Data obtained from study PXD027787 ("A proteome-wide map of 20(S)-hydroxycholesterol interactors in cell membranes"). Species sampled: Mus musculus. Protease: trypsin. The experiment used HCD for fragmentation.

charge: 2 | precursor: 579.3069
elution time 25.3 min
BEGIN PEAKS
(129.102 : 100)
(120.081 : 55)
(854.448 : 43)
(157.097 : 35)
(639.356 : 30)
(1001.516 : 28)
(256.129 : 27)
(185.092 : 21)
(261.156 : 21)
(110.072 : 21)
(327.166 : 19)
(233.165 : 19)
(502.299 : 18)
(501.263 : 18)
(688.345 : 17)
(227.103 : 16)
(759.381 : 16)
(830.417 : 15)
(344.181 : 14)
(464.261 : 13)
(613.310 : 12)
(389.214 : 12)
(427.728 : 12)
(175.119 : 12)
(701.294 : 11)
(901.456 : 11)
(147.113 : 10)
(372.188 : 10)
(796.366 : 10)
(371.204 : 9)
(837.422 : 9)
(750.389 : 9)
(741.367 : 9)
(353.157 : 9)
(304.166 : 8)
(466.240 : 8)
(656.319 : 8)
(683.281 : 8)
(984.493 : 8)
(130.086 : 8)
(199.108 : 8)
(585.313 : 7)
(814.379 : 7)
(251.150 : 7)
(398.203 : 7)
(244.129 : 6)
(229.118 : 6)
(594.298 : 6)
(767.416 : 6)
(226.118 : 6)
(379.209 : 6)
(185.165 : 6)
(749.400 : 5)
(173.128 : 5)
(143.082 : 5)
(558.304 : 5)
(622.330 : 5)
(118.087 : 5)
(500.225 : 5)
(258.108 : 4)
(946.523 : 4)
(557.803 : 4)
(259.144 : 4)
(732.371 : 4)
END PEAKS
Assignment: [+43.0058]-IFSQHLQNK
ID confidence: 90%
Formula: C51H80N16O15
Theoretical neutral mass: 1156.5989 Da
Mass error: +0.3 ppm
Explained intensity: 60%
Cleavages seen: 8 of 8
From protein: Presequence protease, mitochondrial (Pitrm1, Q8K411)
Fragment assignments: 147.113 y1 | 261.156 y2 | 389.214 y3 | 502.299 y4 | 639.356 y5 | 767.416 y6 | 854.448 y7 | 427.728 y7^2 | 1001.516 y8 | 501.263 y8^2 | 157.097 b1 | 304.166 b2 | 656.319 b5 | 130.086 y1-NH3 | 244.129 y2-NH3 | 371.204 y3-H2O | 372.188 y3-NH3 | 622.330 y5-NH3 | 750.389 y6-NH3 | 837.422 y7-NH3 | 984.493 y8-NH3 | 129.102 a1 | 251.150 internal-HL | 353.157 internal-SQH | 379.209 internal-QHL | 466.240 internal-SQHL | 500.225 internal-FSQH | 110.072 Imm-H | 120.081 Imm-F